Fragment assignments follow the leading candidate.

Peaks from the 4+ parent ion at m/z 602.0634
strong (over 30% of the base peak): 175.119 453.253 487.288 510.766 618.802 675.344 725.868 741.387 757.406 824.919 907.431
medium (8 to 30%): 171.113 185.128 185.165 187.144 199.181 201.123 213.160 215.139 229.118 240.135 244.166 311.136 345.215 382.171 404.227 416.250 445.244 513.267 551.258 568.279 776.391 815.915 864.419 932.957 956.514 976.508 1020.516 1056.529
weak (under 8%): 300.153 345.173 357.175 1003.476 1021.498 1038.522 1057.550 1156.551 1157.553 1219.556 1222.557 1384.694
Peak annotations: b2 at 171.113, y1 at 175.119, int TL-CO at 187.144, int TL at 215.139, int EIN at 357.175, y7++ at 453.253, y8++ at 510.766, y9++ at 568.279, y10++ at 618.802, y11++ at 675.344, y12++ at 725.868, b7 at 757.406, y13++ at 776.391, y14-H2O++ at 815.915, y14++ at 824.919, y16++ at 932.957, y8 at 1020.516
What it could be: {"LGIEKTDPTTLTDDEINRFAR": "99%"}
Modified residues: none
Theoretical neutral mass: 2404.2234 Da
Mass error: +0.4 ppm
Bonds covered: 11 of 20
Protein match: C-1-tetrahydrofolate synthase, cytoplasmic (Mthfd1, Q922D8)
Position in protein: 500-520
Protein's organism: Mus musculus
Observed mass: 2404.224 Da

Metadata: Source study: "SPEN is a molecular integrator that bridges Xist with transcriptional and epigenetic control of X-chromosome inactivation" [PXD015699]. Sample species: Mus musculus. The study asks how the Xist-binding protein SPEN mediates gene silencing during X-chromosome loss of activity in mouse embryos and embryonic stem cells. Proteomics after GFP-trap pull-down from nuclear extracts was used to identify protein partners of SPEN's SPOC domain. Sample conditions: material: nuclear extract; extract: GFP-trap immunoprecipitate. The digest was prepared with trypsin. Fragmentation was carried out by HCD, with Q Exactive HF-X as the instrument.